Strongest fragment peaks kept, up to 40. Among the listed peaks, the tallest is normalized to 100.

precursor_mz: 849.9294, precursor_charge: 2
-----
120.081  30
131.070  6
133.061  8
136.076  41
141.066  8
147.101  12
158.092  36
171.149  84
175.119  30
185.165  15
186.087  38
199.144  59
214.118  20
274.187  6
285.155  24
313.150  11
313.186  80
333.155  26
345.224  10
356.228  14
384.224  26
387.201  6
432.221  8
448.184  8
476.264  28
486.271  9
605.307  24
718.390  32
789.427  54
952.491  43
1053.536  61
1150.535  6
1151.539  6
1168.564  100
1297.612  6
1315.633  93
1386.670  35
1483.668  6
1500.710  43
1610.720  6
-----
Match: VVNAFDTYALEMAVR (confidence 99%)
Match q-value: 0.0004
Measured neutral mass: 1697.844 Da
Order not shown by the fragments: none
Annotation: {"imm. F": 120.081, "imm. Y": 136.076, "y1-NH3": 158.092, "a2": 171.149, "y1": 175.119, "internal-NA": 186.087, "b2": 199.144, "internal-VN": 214.118, "y2": 274.187, "internal-VNA": 285.155, "b3": 313.186, "internal-NAF": 333.155, "y3": 345.224, "a4": 356.228, "b4": 384.224, "internal-VNAF": 432.221, "internal-NAFD": 448.184, "y4": 476.264, "y5": 605.307, "y6": 718.390, "y7": 789.427, "y8": 952.491, "y9": 1053.536, "y10-NH3": 1151.539, "y10": 1168.564, "y11-H2O": 1297.612, "y11": 1315.633, "y12": 1386.670, "y13": 1500.710}

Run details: The proteins were cleaved with trypsin. The spectra come from Q Exactive HF, and fragmentation was by HCD.